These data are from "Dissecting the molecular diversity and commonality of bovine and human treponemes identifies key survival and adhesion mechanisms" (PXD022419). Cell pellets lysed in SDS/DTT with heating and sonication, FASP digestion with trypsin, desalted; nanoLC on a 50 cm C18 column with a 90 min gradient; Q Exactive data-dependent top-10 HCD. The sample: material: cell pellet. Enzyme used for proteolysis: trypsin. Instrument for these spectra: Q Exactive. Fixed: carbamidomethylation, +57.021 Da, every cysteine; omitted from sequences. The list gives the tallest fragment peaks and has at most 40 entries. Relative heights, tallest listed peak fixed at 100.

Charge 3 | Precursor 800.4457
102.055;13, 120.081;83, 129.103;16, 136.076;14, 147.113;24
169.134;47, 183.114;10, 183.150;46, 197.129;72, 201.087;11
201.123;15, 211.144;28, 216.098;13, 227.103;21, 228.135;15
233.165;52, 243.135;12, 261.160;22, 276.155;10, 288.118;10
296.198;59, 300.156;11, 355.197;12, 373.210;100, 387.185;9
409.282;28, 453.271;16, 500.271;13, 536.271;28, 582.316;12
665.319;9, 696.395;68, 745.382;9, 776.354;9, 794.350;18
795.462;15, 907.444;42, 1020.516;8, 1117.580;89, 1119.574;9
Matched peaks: 102.06 -> immonium E; 120.08 -> immonium F; 129.10 -> y1-H2O; 136.08 -> immonium Y; 147.11 -> y1; 169.13 -> internal-PV-CO; 183.11 -> internal-LS-H2O; 183.15 -> internal-PL-CO; 197.13 -> internal-PV; 201.09 -> internal-AE; 201.12 -> internal-LS; 211.14 -> internal-PL; 227.10 -> internal-PE; 228.14 -> internal-LN; 233.17 -> a2; 243.14 -> internal-LE; 261.16 -> b2; 276.16 -> y2; 288.12 -> internal-SAE; 296.20 -> internal-PVV; 300.16 -> internal-AEV; 355.20 -> y3-H2O; 373.21 -> y3; 387.19 -> internal-SAEV; 409.28 -> internal-PVVL; 453.27 -> internal-PLLE; 536.27 -> y4; 582.32 -> internal-PLLEE; 665.32 -> y5; 745.38 -> internal-PLLEEY; 776.35 -> y6-H2O; 794.35 -> y6; 907.44 -> y7; 1020.52 -> y8; 1117.58 -> y9
Candidate: LFPVVLSAEVLNPLLEEYPEK (confidence 99%)
Mods: none
Calculated monoisotopic mass: 2398.3036 Da
Matched intensity: 89%
Cleavages seen: 10 of 20
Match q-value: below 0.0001